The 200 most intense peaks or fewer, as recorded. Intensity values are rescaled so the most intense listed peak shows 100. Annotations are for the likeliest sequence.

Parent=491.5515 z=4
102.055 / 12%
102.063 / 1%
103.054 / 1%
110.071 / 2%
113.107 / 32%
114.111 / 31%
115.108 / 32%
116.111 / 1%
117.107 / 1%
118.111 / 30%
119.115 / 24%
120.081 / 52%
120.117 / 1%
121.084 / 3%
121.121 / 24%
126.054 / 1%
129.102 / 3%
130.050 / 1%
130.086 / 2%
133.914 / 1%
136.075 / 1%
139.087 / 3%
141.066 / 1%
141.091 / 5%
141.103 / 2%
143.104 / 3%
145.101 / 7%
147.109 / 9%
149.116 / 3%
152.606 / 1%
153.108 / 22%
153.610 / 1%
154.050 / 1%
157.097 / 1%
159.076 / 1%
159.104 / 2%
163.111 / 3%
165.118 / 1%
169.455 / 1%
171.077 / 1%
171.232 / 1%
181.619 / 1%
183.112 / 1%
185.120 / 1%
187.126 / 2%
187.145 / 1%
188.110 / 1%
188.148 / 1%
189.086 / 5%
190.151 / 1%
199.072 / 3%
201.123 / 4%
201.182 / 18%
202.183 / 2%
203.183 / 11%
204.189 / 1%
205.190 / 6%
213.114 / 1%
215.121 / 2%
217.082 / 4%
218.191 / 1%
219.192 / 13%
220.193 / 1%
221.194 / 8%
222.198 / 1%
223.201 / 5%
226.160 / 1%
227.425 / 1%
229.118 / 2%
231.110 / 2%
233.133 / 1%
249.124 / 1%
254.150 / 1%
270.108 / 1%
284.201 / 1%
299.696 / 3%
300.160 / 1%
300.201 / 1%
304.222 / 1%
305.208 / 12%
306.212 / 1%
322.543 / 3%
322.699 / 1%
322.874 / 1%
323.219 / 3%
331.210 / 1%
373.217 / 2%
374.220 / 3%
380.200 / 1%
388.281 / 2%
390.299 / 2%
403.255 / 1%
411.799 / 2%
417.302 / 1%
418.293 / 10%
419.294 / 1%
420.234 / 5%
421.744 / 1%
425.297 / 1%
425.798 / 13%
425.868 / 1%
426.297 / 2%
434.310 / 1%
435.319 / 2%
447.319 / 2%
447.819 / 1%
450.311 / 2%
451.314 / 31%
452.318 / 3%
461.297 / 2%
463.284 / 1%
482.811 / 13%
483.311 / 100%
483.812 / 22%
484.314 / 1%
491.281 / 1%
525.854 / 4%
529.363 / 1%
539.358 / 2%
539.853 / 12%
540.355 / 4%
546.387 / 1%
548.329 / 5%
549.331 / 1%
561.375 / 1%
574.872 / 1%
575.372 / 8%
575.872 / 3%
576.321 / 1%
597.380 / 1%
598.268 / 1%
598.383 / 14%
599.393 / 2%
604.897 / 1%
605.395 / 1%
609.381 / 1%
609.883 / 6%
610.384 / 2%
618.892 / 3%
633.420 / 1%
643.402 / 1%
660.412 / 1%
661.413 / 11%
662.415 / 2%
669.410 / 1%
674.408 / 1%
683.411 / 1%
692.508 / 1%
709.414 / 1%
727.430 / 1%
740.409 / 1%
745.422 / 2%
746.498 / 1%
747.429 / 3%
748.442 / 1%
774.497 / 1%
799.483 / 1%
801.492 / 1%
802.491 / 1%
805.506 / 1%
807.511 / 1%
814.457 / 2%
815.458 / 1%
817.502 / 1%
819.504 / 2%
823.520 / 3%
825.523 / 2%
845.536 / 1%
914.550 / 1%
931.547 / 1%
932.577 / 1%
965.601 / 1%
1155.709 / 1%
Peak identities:
  102.055 Imm-E
  113.107 tag reporter
  114.111 tag reporter
  115.108 tag reporter
  116.111 tag reporter
  117.107 tag reporter
  118.111 tag reporter
  119.115 tag reporter
  120.117 tag reporter
  121.121 tag reporter
  141.066 internal AS-H2O
  159.076 internal AS
  189.086 internal SE-CO
  199.072 internal SE-H2O
  201.123 internal DI-CO
  217.082 internal SE
  226.160 y1^2+
  229.118 internal DI
  299.696 y2^2+
  300.201 y2^2+ isotope
  305.208 whole tag
  306.212 whole tag isotope
  390.299 a1
  418.293 b1
  419.294 b1 isotope
  425.798 b2^2+
  426.297 b2^2+ isotope
  451.314 y1
  452.318 y1 isotope
  483.311 b3^2+
  483.812 b3^2+ isotope
  484.314 b3^2+ 2nd isotope
  539.853 b4^2+
  540.355 b4^2+ isotope
  548.329 internal K(+304.21)D
  549.331 internal K(+304.21)D isotope
  575.372 b5^2+
  575.872 b5^2+ isotope
  598.383 y2
  609.883 b6-H2O^2+
  610.384 b6-H2O^2+ isotope
  618.892 b6^2+
  661.413 internal K(+304.21)DI
  662.415 internal K(+304.21)DI isotope
  674.408 b7-H2O^2+
  683.411 b7^2+
  709.414 y3-H2O
  727.430 y3
  748.442 b8-NH3^2+
  814.457 y4
  815.458 y4 isotope
  965.601 b3
First choice: (+304.21)-LK(+304.21)DIASEFK(+304.21) (near certain, 99%)
Mods: an iTRAQ 8-plex tag on the N-terminus, an iTRAQ 8-plex tag on K2 and an iTRAQ 8-plex tag on K9
Matched intensity: 61%
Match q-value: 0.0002
Residues whose order the peaks leave open: none

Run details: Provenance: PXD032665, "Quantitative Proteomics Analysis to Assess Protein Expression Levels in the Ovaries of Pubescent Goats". Taxonomy: Capra hircus. Sample conditions: strain: Anhui white goat; material: ovary; itraq mix: prepubertal and pubertal ovaries. Digestion: trypsin. The instrument in this experiment was Q Exactive HF.